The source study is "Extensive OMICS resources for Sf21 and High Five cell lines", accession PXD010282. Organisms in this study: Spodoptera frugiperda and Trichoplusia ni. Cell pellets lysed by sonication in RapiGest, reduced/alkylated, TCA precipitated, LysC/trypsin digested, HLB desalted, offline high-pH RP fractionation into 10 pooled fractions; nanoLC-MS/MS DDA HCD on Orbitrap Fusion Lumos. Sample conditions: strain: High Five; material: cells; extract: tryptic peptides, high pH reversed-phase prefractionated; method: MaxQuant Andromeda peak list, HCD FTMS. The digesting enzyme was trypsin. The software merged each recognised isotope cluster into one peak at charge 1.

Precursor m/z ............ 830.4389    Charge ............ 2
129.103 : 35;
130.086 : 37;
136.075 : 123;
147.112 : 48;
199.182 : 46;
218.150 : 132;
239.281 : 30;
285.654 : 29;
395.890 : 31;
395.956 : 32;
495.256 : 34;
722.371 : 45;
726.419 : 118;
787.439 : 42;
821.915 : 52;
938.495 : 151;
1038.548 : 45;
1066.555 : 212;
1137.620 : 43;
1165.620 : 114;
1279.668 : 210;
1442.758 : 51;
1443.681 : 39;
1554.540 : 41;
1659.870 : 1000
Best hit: LLIDRDPDGAVNYAK (confidence 99%)
Modifications: none; Chemical formula: C73H118N20O24; Calculated monoisotopic mass: 1658.8628 Da; Precursor mass error: +0.3 ppm; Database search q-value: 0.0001
Assignments:
  147.112 y1
  218.150 y2
  495.256 y4
  726.419 b6
  938.495 b8
  1066.555 b10
  1165.620 b11
  1279.668 b12
  129.103 y1-H2O
  130.086 y1-NH3
  199.182 a2
  1137.620 a11
  1659.870 parent
  136.075 Y immonium